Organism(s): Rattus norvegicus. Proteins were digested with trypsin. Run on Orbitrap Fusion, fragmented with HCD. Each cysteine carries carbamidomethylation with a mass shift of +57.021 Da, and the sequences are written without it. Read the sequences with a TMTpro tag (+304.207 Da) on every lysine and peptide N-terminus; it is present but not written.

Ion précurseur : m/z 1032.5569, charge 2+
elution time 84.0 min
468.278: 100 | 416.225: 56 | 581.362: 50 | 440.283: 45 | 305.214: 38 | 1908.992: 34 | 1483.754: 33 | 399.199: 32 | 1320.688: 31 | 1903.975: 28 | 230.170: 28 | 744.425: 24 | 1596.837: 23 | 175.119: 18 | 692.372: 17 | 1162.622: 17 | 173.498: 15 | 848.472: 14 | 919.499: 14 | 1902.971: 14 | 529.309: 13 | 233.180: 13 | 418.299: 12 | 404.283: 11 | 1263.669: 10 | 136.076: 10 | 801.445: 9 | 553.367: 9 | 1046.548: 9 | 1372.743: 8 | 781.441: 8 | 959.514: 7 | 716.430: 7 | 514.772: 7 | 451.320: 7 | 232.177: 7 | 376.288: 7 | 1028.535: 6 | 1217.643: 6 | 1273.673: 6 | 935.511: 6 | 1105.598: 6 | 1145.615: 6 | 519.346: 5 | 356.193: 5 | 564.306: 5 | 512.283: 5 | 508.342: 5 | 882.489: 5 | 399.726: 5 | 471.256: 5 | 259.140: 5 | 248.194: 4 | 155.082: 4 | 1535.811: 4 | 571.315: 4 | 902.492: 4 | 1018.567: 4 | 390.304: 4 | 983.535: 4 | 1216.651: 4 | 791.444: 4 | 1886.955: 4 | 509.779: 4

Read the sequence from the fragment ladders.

The neutral mass of the precursor (m/z 1032.5569, 2+) is 2063.099 Da.

y ions in order from the C-terminus, measured from water plus a proton (19.018):
y1 175.119: +156.101 = R
y? 416.225: +241.106 = unidentified residues
y? 529.309: +113.084 = L/I
y? 692.372: +163.063 = Y
y? 791.444: +99.072 = V
y? 919.499: +128.055 = a gap (could be Q, or A + G, in either order)
y? 1018.567: +99.068 = V
y? 1105.598: +87.031 = S
y? 1162.622: +57.024 = G
y? 1263.669: +101.047 = T
y? 1320.688: +57.019 = G
y? 1483.754: +163.066 = Y
y? 1596.837: +113.083 = L/I
Between the last y ion and the whole peptide (MH+): 467.27 = Y with the terminal +304.21

The b series is read from the N-terminus and starts from a proton (1.007):
b1 468.278: +467.271 = Y with the terminal +304.21
b2 581.362: +113.084 = L/I
b3 744.425: +163.063 = Y
b4 801.445: +57.020 = G
b5 902.492: +101.047 = T
b6 959.514: +57.022 = G
b7 1046.548: +87.034 = S
b8 1145.615: +99.067 = V
b9 1216.651: +71.036 = A
b10 1273.673: +57.022 = G
b11 1372.743: +99.070 = V
b12 1535.811: +163.068 = Y

The steps fix YLYGTGSVAGVYL{241.106}R, where a mass stands for residues that they leave open. L = Leu or Ile.

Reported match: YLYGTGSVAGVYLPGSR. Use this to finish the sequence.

241.106 Da is PGS, whose residues add up to 241.106.
Whole peptide: calculated 2063.101 Da, measured 2063.099.

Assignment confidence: secure, 99%
What each peak is:
136.076: immonium Y
155.082: PG internal
175.119: y1
305.214: intact tag
399.199: y4-NH3
416.225: y4
440.283: a1
468.278: b1
512.283: y5-NH3
529.309: y5
553.367: a2
581.362: b2
692.372: y6
716.430: a3
744.425: b3
791.444: y7
801.445: b4
902.492: b5
919.499: y9
959.514: b6
1018.567: y10
1028.535: b7-H2O
1046.548: b7
1105.598: y11
1145.615: b8
1162.622: y12
1216.651: b9
1263.669: y13
1273.673: b10
1320.688: y14
1372.743: b11
1483.754: y15
1535.811: b12
1596.837: y16